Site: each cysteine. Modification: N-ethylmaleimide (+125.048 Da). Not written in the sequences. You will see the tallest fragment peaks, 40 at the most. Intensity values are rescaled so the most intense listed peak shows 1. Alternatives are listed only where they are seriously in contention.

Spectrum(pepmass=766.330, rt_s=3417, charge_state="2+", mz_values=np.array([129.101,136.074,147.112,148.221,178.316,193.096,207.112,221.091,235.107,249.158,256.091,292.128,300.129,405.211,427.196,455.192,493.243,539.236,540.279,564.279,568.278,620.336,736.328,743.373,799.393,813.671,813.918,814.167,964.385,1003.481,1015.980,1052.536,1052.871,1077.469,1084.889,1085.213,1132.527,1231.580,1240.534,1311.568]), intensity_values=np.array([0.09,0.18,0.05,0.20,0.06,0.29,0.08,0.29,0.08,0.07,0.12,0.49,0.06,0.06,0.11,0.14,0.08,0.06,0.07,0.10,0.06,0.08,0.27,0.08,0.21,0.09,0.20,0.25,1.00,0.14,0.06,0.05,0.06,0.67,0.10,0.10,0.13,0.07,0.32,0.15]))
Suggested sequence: GYAYICGDAGSMAK, firm
PTMs: only the fixed ones
Chemical formula: C66H98N16O22S2
Calculated monoisotopic mass: 1530.6483 Da
Backbone bonds with an ion: 8 of 13
Residues the ladder does not order: G1-Y2, G7-D8, G10-A13
Matched peaks:
m/z 129.101: y1-H2O
m/z 136.074: Y immonium
m/z 147.112: y1
m/z 193.096: a2
m/z 207.112: internal YA-CO
m/z 221.091: b2
m/z 235.107: internal YA
m/z 292.128: b3
m/z 427.196: a4
m/z 455.192: b4
m/z 493.243: y5
m/z 539.236: y10++
m/z 540.279: a5
m/z 564.279: y6
m/z 568.278: b5
m/z 736.328: y8
m/z 964.385: y9
m/z 1077.469: y10
m/z 1240.534: y11
m/z 1311.568: y12

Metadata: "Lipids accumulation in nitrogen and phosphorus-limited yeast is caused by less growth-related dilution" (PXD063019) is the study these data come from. Organisms in this study: Yarrowia lipolytica and Rhodotorula toruloides. Enzymatic digestion was performed using trypsin. Fragmentation was carried out by HCD.